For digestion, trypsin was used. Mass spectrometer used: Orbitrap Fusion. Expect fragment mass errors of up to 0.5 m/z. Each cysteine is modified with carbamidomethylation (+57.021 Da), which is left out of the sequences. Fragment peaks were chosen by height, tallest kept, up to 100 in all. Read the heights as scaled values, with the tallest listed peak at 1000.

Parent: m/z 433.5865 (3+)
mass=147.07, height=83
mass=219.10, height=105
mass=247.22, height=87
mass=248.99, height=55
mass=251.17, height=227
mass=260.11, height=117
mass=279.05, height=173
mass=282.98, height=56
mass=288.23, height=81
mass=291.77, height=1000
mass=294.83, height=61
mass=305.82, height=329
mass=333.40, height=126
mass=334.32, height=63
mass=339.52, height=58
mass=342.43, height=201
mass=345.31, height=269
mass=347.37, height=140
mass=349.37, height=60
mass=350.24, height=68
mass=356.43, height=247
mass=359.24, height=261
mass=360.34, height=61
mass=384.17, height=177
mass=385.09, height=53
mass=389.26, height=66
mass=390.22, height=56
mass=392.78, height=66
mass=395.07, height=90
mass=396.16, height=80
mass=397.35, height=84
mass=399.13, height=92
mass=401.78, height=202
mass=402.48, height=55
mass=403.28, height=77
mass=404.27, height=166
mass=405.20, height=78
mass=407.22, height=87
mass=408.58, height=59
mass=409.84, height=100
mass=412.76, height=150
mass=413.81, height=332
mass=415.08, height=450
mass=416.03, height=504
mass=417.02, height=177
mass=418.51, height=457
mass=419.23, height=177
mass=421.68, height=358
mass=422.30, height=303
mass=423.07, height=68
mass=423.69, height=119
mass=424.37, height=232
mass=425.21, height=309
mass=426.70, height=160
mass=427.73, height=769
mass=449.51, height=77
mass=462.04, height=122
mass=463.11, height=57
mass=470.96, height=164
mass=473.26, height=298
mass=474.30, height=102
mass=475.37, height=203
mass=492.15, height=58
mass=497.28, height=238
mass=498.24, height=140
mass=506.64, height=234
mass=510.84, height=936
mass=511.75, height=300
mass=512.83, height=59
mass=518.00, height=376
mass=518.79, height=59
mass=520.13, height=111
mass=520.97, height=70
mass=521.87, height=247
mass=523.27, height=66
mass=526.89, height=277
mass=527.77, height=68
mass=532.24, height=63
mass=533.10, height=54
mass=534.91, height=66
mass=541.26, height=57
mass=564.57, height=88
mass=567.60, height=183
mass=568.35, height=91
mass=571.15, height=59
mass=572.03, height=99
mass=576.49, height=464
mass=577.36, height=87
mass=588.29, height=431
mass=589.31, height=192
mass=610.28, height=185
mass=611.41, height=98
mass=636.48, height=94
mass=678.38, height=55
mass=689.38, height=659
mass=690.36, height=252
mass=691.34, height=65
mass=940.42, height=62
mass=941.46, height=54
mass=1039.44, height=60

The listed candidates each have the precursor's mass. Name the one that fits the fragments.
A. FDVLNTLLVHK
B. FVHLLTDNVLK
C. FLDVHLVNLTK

FVHLLTDNVLK, listed as B.

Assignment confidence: near certain, 99%
Assigned peaks:
147.07 y1
219.10 a2
247.22 b2
260.11 y2
294.83 y5^2
305.82 b5^2
345.31 y6^2
347.37 b6-H2O^2
356.43 b6^2
359.24 y3
360.34 y3 isotope
384.17 b3
385.09 b3 isotope
401.78 y7^2
413.81 b7^2
427.73 parent-H2O^3
470.96 b8^2
473.26 y4
474.30 y4 isotope
497.28 b4
526.89 y9^2
576.49 y10^2
588.29 y5
589.31 y5 isotope
610.28 b5
611.41 b5 isotope
689.38 y6
690.36 y6 isotope
940.42 b8
1039.44 b9